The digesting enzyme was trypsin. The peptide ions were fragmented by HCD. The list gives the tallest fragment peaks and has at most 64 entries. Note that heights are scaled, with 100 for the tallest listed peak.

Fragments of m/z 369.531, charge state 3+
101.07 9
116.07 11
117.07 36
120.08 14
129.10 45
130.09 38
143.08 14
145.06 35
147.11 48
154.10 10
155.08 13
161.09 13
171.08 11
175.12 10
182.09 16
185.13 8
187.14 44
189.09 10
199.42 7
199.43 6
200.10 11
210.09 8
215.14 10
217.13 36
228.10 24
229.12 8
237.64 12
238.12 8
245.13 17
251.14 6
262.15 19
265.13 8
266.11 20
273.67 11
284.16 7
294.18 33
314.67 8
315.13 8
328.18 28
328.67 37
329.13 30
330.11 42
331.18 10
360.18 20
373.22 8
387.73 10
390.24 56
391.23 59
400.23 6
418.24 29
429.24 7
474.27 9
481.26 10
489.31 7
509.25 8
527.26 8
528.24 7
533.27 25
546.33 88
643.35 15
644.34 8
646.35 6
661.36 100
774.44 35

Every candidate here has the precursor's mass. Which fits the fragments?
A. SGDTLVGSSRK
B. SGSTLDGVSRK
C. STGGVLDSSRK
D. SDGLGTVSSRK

B

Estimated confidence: 0.99
Fragment matches: 147.11 [y1], 390.24 [y3], 489.31 [y4], 546.33 [y5], 273.67 [y5(2+)], 661.36 [y6], 331.18 [y6(2+)], 774.44 [y7], 387.73 [y7(2+)], 145.06 [b2], 129.10 [y1-H2O], 130.09 [y1-NH3], 373.22 [y3-NH3], 643.35 [y6-H2O], 644.34 [y6-NH3], 429.24 [y8-H2O(2+)], 315.13 [b4-H2O], 117.07 [a2], 400.23 [int GVSR]